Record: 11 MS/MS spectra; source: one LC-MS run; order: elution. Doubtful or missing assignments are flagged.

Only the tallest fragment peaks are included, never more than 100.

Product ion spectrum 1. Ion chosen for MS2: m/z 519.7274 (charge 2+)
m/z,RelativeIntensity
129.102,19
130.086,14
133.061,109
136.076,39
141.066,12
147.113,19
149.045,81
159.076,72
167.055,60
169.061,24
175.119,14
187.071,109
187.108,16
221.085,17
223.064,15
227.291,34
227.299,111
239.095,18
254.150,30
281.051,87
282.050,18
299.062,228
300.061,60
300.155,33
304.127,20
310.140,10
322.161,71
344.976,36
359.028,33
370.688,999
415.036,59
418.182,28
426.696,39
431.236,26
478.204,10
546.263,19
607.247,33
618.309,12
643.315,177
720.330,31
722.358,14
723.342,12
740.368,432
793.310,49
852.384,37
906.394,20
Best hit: no confident match

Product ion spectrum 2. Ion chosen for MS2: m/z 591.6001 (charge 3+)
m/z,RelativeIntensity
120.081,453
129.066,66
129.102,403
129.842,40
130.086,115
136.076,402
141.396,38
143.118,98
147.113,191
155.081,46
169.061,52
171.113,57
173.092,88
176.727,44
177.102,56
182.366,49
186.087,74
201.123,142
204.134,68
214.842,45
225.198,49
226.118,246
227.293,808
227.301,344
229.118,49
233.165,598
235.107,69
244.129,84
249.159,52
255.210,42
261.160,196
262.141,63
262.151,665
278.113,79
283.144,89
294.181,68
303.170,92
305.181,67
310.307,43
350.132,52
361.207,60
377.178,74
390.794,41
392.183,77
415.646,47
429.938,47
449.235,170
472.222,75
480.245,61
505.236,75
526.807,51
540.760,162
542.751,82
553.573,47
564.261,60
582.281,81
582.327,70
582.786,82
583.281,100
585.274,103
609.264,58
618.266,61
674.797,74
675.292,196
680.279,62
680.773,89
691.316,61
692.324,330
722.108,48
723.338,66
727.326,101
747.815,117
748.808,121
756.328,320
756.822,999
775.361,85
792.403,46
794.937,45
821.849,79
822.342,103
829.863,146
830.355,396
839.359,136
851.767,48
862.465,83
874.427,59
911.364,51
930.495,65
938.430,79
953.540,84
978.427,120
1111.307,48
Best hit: IFYNQ(deam)QNHYDGSTGK
How sure: 0.40
Runners-up: IFYNQQ(deam)NHYDGSTGK - 0.35; IFYN(deam)QQNHYDGSTGK - 0.15; IFYNQQN(deam)HYDGSTGK - 0.05
The fragments leave the site open.
Taxon: Homo sapiens
Peak annotations under the best match:
147.113  y1+
204.134  y2+
305.181  y3+
449.235  y5+
564.261  y6+
727.326  y7+
978.427  y9+
618.266  y11++
675.292  y12++
756.822  y13++
830.355  y14++
261.160  b2+
129.102  y1-H2O+
130.086  y1-NH3+
609.264  y11-H2O++
747.815  y13-H2O++
821.849  y14-NH3++
233.165  a2+
120.081  Imm-F
136.076  Imm-Y

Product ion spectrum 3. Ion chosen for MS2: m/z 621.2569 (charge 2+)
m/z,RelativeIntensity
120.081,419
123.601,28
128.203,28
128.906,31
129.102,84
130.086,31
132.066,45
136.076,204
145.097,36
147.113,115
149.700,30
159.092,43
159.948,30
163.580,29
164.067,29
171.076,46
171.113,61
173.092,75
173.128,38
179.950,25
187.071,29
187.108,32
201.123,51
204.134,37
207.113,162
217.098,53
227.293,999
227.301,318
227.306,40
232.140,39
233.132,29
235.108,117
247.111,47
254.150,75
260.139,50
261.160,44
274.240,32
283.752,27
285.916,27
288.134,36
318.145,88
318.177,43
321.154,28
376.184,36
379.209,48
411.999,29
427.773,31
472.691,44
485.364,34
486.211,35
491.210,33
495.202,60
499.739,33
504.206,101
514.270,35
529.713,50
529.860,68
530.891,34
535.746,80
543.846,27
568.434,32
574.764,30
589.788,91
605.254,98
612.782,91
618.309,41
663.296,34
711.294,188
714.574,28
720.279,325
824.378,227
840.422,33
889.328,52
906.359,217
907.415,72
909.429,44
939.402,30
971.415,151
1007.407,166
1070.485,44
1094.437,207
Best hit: FSTWDNDNDK
How sure: 0.99
Modified residues: none
Explained intensity: 35%
Taxon: Homo sapiens
Termini: one end was not made by the enzyme
Peak annotations:
147.113  y1+
376.184  y3+
491.210  y4+
605.254  y5+
720.279  y6+
906.359  y7+
1007.407  y8+
504.206  y8++
1094.437  y9+
235.108  b2+
129.102  y1-H2O+
130.086  y1-NH3+
889.328  y7-NH3+
495.202  y8-H2O++
217.098  b2-H2O+
318.145  b3-H2O+
207.113  a2+
120.081  Imm-F
159.092  Imm-W

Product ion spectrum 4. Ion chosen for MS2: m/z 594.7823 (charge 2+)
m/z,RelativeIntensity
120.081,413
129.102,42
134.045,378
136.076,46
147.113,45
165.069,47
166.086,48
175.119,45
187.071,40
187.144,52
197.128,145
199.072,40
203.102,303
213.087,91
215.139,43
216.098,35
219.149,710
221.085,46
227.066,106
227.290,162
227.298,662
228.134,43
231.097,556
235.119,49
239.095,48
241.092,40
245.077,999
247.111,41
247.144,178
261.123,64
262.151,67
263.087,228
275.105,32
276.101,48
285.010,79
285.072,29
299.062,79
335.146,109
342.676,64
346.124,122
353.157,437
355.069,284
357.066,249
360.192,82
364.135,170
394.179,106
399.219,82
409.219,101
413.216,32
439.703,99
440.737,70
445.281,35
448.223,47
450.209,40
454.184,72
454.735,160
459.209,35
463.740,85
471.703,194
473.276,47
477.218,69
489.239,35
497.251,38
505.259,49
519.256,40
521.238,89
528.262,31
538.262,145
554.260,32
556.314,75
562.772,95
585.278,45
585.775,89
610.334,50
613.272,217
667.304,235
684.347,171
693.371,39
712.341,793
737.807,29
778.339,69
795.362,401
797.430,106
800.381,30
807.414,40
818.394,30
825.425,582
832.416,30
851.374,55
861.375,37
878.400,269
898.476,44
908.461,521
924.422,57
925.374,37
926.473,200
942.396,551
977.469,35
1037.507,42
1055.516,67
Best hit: SQHPYVLTED
How sure: 0.99
Modified residues: none
Explained intensity: 43%
Taxon: Homo sapiens
Termini: one end was not made by the enzyme
Peak annotations:
134.045  y1+
263.087  y2+
364.135  y3+
477.218  y4+
216.098  b2+
353.157  b3+
450.209  b4+
613.272  b5+
712.341  b6+
825.425  b7+
413.216  b7++
926.473  b8+
463.740  b8++
1055.516  b9+
528.262  b9++
245.077  y2-H2O+
346.124  y3-H2O+
459.209  y4-H2O+
818.394  y7-H2O+
199.072  b2-NH3+
335.146  b3-H2O+
807.414  b7-H2O+
908.461  b8-H2O+
454.735  b8-H2O++
1037.507  b9-H2O+
519.256  b9-H2O++
585.278  a5+
684.347  a6+
797.430  a7+
898.476  a8+
585.775  prec-H2O++
360.192  int. PYV
473.276  int. PYVL
497.251  int. HPYV
136.076  Imm-Y

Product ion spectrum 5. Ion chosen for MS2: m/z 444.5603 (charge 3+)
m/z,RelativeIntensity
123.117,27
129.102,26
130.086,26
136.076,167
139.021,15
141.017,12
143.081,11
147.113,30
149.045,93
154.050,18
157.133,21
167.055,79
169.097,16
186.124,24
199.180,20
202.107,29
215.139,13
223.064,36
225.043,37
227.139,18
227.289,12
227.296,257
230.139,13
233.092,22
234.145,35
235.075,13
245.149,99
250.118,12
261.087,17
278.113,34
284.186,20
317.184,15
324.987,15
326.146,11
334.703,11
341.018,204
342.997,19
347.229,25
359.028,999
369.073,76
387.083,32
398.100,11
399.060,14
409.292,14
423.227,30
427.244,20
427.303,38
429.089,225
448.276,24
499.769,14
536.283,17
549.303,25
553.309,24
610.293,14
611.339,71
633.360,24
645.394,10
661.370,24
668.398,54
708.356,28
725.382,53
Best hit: SM(ox)VVEHPEFLK
How sure: 0.40
Peak annotations:
147.113  y1+
633.360  y5+
317.184  y5++
499.769  y8++
549.303  y9++
235.075  b2+
129.102  y1-H2O+
130.086  y1-NH3+
423.227  prec-CH4SO+++

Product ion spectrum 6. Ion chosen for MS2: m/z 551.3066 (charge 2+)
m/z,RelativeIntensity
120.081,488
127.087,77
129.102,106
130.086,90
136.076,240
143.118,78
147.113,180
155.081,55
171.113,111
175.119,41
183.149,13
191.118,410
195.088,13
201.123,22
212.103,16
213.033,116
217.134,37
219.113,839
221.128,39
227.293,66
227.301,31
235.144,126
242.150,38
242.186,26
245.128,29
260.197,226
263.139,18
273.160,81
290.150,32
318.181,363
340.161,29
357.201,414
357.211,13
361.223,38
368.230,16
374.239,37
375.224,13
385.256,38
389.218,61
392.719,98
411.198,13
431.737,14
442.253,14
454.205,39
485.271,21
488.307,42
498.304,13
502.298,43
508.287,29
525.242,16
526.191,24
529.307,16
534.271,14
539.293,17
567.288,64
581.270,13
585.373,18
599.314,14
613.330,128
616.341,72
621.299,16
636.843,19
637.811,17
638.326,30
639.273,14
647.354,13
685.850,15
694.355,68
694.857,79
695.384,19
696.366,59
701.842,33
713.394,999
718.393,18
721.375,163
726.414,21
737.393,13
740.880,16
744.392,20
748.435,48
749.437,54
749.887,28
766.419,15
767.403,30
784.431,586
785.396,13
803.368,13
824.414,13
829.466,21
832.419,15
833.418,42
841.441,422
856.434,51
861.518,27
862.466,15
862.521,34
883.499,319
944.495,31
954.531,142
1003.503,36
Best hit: FAVAPNQNLK
How sure: 0.99
Modified residues: none
Explained intensity: 68%
Taxon: Homo sapiens
Termini: one end was not made by the enzyme
Peak annotations:
147.113  y1+
260.197  y2+
374.239  y3+
502.298  y4+
616.341  y5+
713.394  y6+
357.201  y6++
784.431  y7+
392.719  y7++
883.499  y8+
442.253  y8++
954.531  y9+
219.113  b2+
318.181  b3+
389.218  b4+
129.102  y1-H2O+
130.086  y1-NH3+
242.186  y2-H2O+
357.211  y3-NH3+
485.271  y4-NH3+
599.314  y5-NH3+
696.366  y6-NH3+
767.403  y7-NH3+
191.118  a2+
361.223  a4+
143.118  int. AV-CO
171.113  int. AV
212.103  int. PN
242.150  int. AVA
340.161  int. PNQ
411.198  int. APNQ
454.205  int. PNQN
567.288  int. PNQNL
120.081  Imm-F

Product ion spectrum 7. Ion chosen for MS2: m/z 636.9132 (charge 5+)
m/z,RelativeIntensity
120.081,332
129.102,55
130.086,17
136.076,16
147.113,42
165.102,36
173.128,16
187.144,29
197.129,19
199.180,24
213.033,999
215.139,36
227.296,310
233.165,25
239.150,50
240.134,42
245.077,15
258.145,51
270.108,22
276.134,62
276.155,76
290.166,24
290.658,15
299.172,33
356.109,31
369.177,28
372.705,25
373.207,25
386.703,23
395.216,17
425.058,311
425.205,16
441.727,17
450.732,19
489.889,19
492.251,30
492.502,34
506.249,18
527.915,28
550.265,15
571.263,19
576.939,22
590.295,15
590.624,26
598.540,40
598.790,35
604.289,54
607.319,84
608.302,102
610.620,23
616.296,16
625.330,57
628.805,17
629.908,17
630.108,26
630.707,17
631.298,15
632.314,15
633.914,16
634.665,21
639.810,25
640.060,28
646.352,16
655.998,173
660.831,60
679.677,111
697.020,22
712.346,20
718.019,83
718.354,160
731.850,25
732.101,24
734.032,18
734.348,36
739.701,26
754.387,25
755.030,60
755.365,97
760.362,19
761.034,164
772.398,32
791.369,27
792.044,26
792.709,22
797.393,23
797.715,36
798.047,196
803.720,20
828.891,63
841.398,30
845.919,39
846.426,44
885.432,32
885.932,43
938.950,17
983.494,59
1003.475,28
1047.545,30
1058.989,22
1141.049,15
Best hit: QKPDGVFQEDAPVIHQEM(ox)IGGLRNNN(deam)EK
How sure: 0.50
Runners-up: QKPDGVFQEDAPVIHQEM(ox)IGGLRN(deam)NNEK - 0.15; QKPDGVFQEDAPVIHQEM(ox)IGGLRNN(deam)NEK - 0.15; QKPDGVFQEDAPVIHQ(deam)EM(ox)IGGLRNNNEK - 0.05
The fragments leave the site open.
Taxon: Homo sapiens
Peak annotations under the best match:
147.113  y1+
276.155  y2+
760.362  y13++
828.891  y14++
885.432  y15++
590.624  y15+++
983.494  y17++
655.998  y17+++
679.677  y18+++
718.019  y19+++
1141.049  y20++
761.034  y20+++
803.720  y21+++
625.330  b6+
772.398  b7+
386.703  b7++
450.732  b8++
129.102  y1-H2O+
130.086  y1-NH3+
258.145  y2-H2O+
239.150  b2-H2O+
240.134  b2-NH3+
120.081  b2-H2O++
607.319  b6-H2O+
608.302  b6-NH3+
754.387  b7-H2O+
755.365  b7-NH3+
441.727  b8-H2O++
506.249  b9-H2O++
270.108  int. PDG
369.177  int. PDGV
718.354  y19+++ isotope
885.932  y15++ isotope

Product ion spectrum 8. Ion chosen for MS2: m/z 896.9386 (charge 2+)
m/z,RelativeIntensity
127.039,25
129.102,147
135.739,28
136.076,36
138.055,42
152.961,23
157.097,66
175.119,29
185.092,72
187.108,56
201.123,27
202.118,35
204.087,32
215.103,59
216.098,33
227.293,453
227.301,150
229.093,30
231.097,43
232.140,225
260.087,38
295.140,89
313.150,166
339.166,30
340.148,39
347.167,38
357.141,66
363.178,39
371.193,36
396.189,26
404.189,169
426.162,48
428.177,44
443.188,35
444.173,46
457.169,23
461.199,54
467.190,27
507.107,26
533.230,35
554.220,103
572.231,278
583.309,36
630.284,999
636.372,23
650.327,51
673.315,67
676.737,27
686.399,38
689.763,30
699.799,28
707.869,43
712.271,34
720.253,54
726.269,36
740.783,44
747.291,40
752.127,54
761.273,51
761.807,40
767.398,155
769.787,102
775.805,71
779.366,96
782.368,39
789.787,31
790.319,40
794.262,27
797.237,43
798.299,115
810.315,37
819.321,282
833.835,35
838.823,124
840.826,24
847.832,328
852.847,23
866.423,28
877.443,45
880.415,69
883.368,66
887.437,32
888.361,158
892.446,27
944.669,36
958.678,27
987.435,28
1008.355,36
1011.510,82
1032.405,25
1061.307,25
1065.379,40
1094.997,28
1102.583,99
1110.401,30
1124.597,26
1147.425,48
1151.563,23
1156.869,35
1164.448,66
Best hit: SGDPSQPLLPQHSSLET
How sure: 0.90
Modified residues: none
Explained intensity: 15%
Taxon: Homo sapiens
Termini: one end was not made by the enzyme
Peak annotations:
673.315  y6+
1011.510  y9+
1124.597  y10+
767.398  y14++
260.087  b3+
357.141  b4+
444.173  b5+
572.231  b6+
782.368  b8+
231.097  y2-H2O+
880.415  y8-H2O+
426.162  b5-H2O+
554.220  b6-H2O+
877.443  b9-H2O+

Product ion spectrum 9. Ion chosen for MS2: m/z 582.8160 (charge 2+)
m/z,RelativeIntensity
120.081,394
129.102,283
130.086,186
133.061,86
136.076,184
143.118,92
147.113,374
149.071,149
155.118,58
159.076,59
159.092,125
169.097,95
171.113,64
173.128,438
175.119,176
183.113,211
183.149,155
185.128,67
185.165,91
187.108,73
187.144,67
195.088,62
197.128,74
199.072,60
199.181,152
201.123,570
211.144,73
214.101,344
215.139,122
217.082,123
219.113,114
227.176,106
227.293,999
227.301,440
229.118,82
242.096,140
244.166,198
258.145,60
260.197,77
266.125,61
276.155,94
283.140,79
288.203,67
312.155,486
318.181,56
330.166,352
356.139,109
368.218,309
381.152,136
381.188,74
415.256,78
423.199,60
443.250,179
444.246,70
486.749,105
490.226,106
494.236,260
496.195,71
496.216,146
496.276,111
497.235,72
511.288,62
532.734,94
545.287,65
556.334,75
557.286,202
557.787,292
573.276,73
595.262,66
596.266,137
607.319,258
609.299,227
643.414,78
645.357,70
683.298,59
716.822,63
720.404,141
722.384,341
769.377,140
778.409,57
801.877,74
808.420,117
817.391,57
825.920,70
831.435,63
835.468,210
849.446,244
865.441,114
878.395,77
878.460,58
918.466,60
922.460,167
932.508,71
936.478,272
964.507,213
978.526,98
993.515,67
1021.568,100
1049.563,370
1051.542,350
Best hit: ISEILLDHGAP
How sure: 0.99
Modified residues: none
Explained intensity: 32%
Taxon: Homo sapiens
Termini: one end was not made by the enzyme
Peak annotations:
187.108  y2+
381.188  y4+
496.216  y5+
609.299  y6+
722.384  y7+
835.468  y8+
964.507  y9+
1051.542  y10+
201.123  b2+
330.166  b3+
443.250  b4+
556.334  b5+
978.526  b9+
1049.563  b10+
169.097  y2-H2O+
183.113  b2-H2O+
312.155  b3-H2O+
173.128  a2+
415.256  a4+
1021.568  a10+
266.125  int. HGA
381.152  int. DHGA
423.199  int. LDHG

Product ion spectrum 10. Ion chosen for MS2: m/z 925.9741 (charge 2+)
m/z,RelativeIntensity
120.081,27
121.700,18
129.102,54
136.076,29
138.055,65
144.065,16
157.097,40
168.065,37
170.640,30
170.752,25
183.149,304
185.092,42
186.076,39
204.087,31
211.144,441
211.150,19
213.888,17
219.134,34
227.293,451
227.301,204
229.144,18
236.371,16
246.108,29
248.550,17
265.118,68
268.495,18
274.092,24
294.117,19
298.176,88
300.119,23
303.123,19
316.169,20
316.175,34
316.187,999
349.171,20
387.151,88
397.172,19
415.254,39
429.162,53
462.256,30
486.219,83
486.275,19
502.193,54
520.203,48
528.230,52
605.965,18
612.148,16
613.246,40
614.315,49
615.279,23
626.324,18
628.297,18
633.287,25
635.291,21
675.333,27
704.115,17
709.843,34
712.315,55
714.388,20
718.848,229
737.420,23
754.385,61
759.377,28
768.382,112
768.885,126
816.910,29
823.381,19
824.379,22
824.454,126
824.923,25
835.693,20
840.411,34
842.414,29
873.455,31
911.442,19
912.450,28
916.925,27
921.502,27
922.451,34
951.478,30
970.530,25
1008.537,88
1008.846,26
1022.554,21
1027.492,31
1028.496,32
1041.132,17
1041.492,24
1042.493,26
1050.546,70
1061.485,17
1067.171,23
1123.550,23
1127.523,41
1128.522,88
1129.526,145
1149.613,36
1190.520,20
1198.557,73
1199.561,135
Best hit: SPSDVKPLPSPDTDVPLS
How sure: 0.99
Modified residues: none
Explained intensity: 41%
Taxon: Homo sapiens
Termini: one end was not made by the enzyme
Peak annotations:
219.134  y2+
316.187  y3+
415.254  y4+
1027.492  y10+
185.092  b2+
387.151  b4+
486.219  b5+
614.315  b6+
824.454  b8+
921.502  b9+
1008.537  b10+
718.848  b14++
768.382  b15++
816.910  b16++
873.455  b17++
298.176  y3-H2O+
824.923  y16-H2O++
709.843  b14-H2O++
759.377  b15-H2O++
157.097  a2+
300.119  int. PSD
397.172  int. PSPD
429.162  int. PDTD
528.230  int. PDTDV
613.246  int. PSPDTD
768.885  b15++ isotope
1028.496  y10+ isotope

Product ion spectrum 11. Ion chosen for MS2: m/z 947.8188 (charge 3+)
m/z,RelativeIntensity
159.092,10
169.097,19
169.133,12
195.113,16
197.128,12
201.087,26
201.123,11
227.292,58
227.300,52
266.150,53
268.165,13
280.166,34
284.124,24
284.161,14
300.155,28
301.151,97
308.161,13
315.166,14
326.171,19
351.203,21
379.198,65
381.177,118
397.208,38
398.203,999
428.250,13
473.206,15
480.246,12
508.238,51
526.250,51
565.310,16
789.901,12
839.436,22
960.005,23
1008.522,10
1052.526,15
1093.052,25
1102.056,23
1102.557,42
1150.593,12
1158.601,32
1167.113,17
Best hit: EPVAEPDIM(ox)ATNGVVHVITNVLQPPAN
How sure: 0.75
Runners-up: EPVAEP(ox)DIMATNGVVHVITNVLQPPAN - 0.15
The fragments leave the site open.
Taxon: Homo sapiens
Peak annotations under the best match:
301.151  y3+
398.203  y4+
839.436  y24+++
326.171  b3+
397.208  b4+
526.250  b5+
1052.526  b20++
1102.056  b21++
1158.601  b22++
284.124  y3-NH3+
381.177  y4-NH3+
308.161  b3-H2O+
379.198  b4-H2O+
508.238  b5-H2O+
1093.052  b21-H2O++
169.097  int. PA
169.133  int. PV-CO
195.113  int. PP
197.128  int. PV
201.087  int. AE
266.150  int. PPA
268.165  int. PVA
300.155  int. VAE
315.166  int. TNV
428.250  int. VITN
473.206  int. PDIM(ox)
1102.557  b21++ isotope

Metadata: The origin of the sample is Homo sapiens. Protein cleavage by trypsin. MS2 spectra: HCD, acquired on Orbitrap Exploris 480.